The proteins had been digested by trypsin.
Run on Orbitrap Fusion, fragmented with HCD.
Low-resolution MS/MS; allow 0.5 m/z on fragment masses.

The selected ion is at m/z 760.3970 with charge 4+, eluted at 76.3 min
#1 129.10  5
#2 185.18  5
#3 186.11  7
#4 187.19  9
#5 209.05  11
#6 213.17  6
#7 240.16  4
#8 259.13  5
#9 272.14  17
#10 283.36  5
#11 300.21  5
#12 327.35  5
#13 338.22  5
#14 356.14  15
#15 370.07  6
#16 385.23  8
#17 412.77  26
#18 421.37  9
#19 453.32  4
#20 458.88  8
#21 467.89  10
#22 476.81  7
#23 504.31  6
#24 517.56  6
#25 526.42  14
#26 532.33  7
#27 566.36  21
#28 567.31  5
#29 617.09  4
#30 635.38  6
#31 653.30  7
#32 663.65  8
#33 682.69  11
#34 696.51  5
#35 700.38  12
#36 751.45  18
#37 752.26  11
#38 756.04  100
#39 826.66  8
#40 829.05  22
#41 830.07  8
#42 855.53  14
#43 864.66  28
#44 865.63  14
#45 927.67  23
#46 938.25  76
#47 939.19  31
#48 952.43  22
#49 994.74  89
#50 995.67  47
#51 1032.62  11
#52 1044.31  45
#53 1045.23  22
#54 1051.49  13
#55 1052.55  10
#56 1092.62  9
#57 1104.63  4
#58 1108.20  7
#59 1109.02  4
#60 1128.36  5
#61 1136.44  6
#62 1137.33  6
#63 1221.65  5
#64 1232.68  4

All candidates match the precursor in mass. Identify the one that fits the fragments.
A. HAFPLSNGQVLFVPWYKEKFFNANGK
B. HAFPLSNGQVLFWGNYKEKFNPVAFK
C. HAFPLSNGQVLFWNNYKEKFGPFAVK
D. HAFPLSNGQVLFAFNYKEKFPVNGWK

Answer: D, HAFPLSNGQVLFAFNYKEKFPVNGWK. Number of matched b and y ions: 20 for A, 24 for B, 22 for C and 27 for D.

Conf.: very high, 99%
Peak annotations: y1-18 at 129.10; b2 at 209.05; b6(2+) at 327.35; b3-18 at 338.22; b3 at 356.14; b8(2+) at 412.77; b4 at 453.32; b9-18(2+) at 467.89; b9(2+) at 476.81; y4 at 504.31; b10(2+) at 526.42; b5 at 566.36; b5 13C at 567.31; b6-18 at 635.38; b6 at 653.30; y6 at 700.38; precursor-18(4+) at 756.04; y13(2+) at 829.05; y14-18(2+) at 855.53; y14(2+) at 864.66; y15(2+) at 938.25; b9 at 952.43; y16(2+) at 994.74; b18(2+) at 1032.62; y17(2+) at 1044.31; b10 at 1051.49; b10 13C at 1052.55; y9 at 1104.63; y18(2+) at 1108.20; y10 at 1232.68